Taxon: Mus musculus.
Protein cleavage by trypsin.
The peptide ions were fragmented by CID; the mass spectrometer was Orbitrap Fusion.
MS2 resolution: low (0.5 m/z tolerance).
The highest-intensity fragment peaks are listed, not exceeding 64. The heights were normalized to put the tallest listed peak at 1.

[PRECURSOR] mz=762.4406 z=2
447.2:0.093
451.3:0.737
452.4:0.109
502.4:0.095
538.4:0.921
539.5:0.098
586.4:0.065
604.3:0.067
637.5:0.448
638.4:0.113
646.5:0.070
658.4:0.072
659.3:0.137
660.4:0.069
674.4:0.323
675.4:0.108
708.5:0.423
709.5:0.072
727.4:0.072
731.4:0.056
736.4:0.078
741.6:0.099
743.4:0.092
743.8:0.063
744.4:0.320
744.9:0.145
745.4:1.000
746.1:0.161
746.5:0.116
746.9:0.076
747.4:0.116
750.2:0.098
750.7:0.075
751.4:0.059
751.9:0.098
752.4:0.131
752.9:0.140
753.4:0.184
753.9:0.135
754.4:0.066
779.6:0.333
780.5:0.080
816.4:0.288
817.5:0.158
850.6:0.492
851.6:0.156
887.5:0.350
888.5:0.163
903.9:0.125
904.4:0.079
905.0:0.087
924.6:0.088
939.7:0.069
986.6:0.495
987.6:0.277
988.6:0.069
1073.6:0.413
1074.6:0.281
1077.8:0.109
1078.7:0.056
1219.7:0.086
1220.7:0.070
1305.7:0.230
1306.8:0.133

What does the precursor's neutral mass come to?
The m/z less the proton mass (1.00728), all multiplied by 2, is 1522.867 Da.

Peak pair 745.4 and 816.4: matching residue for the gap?
The distance between the peaks is 71.0, which fits the residue mass of alanine (A), 71.0.

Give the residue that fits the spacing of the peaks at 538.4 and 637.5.
They sit 99.1 apart, and that matches valine (V) (residue mass 99.1).

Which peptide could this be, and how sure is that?
DFLAGGIAAAVSK(+304.21)
Assignment confidence: 0.99
Not ruled out: none

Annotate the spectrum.
447.2  b4
451.3  y1
452.4  y1 iso1
538.4  y2
637.5  y3
638.4  y3 iso1
646.5  a7
674.4  b7
675.4  b7 iso1
708.5  y4
709.5  y4 iso1
727.4  b8-H2O
745.4  b8
753.4  p-H2O++
779.6  y5
780.5  y5 iso1
816.4  b9
817.5  b9 iso1
850.6  y6
851.6  y6 iso1
887.5  b10
888.5  b10 iso1
986.6  b11
987.6  b11 iso1
1073.6  b12
1074.6  b12 iso1
1077.8  y9
1078.7  y9 iso1